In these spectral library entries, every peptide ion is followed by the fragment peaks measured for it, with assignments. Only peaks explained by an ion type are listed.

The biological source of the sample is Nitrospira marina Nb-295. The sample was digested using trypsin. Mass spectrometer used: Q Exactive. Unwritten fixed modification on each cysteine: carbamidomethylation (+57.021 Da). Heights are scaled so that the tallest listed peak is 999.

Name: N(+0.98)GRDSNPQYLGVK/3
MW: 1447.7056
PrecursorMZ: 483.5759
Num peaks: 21
246.180 32 y2
303.201 320 y3
329.152 99 b3
334.175 133 internal YLG
389.180 108 internal PQY
394.218 89 y7-NH3²⁺
402.732 202 y7²⁺
416.189 38 internal GRDS
416.286 236 y4
503.216 48 a5
513.202 98 b5-H2O
531.217 279 b5
559.281 39 internal PQYLG
579.347 546 y5
617.261 104 a6
627.244 34 b6-H2O
628.228 388 b6-NH3
645.255 999 b6
690.379 223 y6-NH3
707.404 197 y6
804.457 257 y7
Certainty: highly likely, 90%
Alternatives: NGRDSN(+0.98)PQYLGVK (less likely, 5%)

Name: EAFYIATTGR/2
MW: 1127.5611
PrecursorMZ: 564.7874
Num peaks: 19
158.092 106 y1-NH3
173.091 231 a2
175.119 249 y1
183.075 61 b2-H2O
201.086 401 b2
232.140 49 y2
283.143 252 internal FY-CO
311.137 100 internal FY
316.160 45 y3-NH3
330.144 48 b3-H2O
333.185 92 y3
348.153 181 b3
434.234 195 y4
487.261 37 y5-H2O
493.207 42 b4-H2O
505.271 999 y5
618.354 752 y6
781.418 529 y7
928.482 166 y8
Certainty: almost certain, 99%

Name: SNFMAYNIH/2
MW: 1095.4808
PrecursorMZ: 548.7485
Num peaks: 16
156.076 584 y1
174.086 53 a2
184.070 41 b2-H2O
185.055 141 b2-NH3
202.081 999 b2
235.107 75 internal AY
269.160 179 y2
278.112 60 internal YN
332.122 71 b3-NH3
349.149 412 b3
383.202 62 y3
462.234 57 internal AYNI
480.190 81 b4
546.260 171 y4
617.301 358 y5
748.335 83 y6
Certainty: almost certain, 99%